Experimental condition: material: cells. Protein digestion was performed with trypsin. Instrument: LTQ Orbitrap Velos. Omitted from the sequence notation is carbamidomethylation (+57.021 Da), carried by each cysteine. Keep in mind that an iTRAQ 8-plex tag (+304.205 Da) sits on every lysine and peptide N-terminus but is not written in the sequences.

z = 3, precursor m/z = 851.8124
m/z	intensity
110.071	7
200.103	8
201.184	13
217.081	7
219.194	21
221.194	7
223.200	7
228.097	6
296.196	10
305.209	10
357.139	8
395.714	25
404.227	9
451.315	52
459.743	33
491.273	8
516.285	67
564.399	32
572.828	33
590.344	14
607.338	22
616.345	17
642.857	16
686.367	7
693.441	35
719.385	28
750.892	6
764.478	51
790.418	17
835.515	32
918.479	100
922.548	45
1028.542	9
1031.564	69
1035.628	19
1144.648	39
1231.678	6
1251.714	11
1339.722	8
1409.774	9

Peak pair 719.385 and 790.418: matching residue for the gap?
The residue matching the gap of 71.033 is alanine (A), residue mass 71.037.

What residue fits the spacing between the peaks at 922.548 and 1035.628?
Observed difference: 113.080. Matching residue: leucine or isoleucine (L/I). Residue mass: 113.084.

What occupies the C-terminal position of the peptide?
It is lysine (K).

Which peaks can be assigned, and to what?
mz,ion
451.315,y1
564.399,y2
693.441,y3
764.478,y4
835.515,y5
922.548,y6
1035.628,y7
1251.714,y9
1409.774,y11
491.273,b2
590.344,b3
719.385,b4
790.418,b5
918.479,b6
1031.564,b7
1144.648,b8
1231.678,b9
200.103,internal AQ
217.081,internal SE
305.209,whole tag

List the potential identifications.
GEVEAQIISASELSAAELK
Estimated confidence: high, 99%
Runners-up: none found

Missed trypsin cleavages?
Count: 0.

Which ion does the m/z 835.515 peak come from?
Peak m/z 835.515 -> y5: the last 5 residues (AAELK), charge 1+.

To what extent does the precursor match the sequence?
Expected m/z 851.8126; deviation -0.2 ppm.